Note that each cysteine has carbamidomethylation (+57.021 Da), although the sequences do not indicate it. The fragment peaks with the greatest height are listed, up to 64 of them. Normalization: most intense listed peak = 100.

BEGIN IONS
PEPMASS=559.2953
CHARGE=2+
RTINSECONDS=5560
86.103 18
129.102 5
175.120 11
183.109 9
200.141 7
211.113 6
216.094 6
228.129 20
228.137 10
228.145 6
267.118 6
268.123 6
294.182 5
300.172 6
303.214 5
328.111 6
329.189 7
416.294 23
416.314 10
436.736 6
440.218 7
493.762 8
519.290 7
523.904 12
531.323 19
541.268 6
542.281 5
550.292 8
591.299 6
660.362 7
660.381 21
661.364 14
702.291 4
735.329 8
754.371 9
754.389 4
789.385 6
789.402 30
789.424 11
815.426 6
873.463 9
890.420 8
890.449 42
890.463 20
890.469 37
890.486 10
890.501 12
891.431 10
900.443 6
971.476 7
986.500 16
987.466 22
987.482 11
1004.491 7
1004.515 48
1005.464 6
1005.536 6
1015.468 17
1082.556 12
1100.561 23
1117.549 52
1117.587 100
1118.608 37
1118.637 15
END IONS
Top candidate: INTEEDIKR
Confidence: firm
Alternatives: n/a
Modified residues: none; Chemical formula: C46H80N14O18; Calculated mass: 1116.5775 Da; Mass error: -1.3 ppm; Matched intensity: 32%; Bonds covered: 8 of 8; From protein: Ribonucleoside-diphosphate reductase subunit alpha (nrdA, P55982); Position in protein: 507-515; Neutral mass: 1116.576 Da; Order not shown by the fragments: none
Peak annotations: {"175.12": "y(1)", "303.21": "y(2)", "416.29": "y(3)", "531.32": "y(4)", "660.36": "y(5)", "789.40": "y(6)", "890.46": "y(7)", "1004.49": "y(8)", "228.14": "b(2)", "329.19": "b(3)", "702.29": "b(6)", "986.50": "y(8)-H2O", "987.48": "y(8)-NH3", "440.22": "b(4)-H2O", "200.14": "a(2)", "550.29": "precursor-H2O 2+", "1117.59": "precursor"}

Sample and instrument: Sample details: organism: Helicobacter pylori. The peptides result from digestion with trypsin.